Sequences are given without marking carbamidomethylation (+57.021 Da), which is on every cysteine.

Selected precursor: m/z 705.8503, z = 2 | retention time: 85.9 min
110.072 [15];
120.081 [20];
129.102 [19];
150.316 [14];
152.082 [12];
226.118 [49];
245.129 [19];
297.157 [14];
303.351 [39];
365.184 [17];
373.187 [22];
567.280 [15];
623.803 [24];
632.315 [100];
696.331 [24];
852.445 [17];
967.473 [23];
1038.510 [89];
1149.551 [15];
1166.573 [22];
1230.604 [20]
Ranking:
1. FPQADATLTTSMK	almost certain
Chemical formula: C61H99N15O21S | Calculated mass: 1409.6861 Da | Precursor mass error: -0.0 ppm | Explained intensity: 79% | Source protein: Carbamoyl phosphate synthase large chain (carB, B9L7I5) | Precursor neutral mass: 1409.686 Da | Order not shown by the fragments: A6-L8, S11-K13
Explained peaks: y_12²⁺ (632.32), y_10 (1038.51), int. PQ (226.12), y_12-NH3²⁺ (623.80), y_9 (967.47), b_3 (373.19), y_11 (1166.57), immonium F (120.08), b_2 (245.13), y_1-H2O (129.10), y_3 (365.18), y_8 (852.45), y_11-NH3 (1149.55), y_5 (567.28), int. PQA (297.16)

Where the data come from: The origin of the sample is Nautilia sp. PV-1. Sample details: strain: PV-1; material: cells; genome: NZ_CP026530. The protease used was trypsin. Analysis was carried out on Q Exactive HF.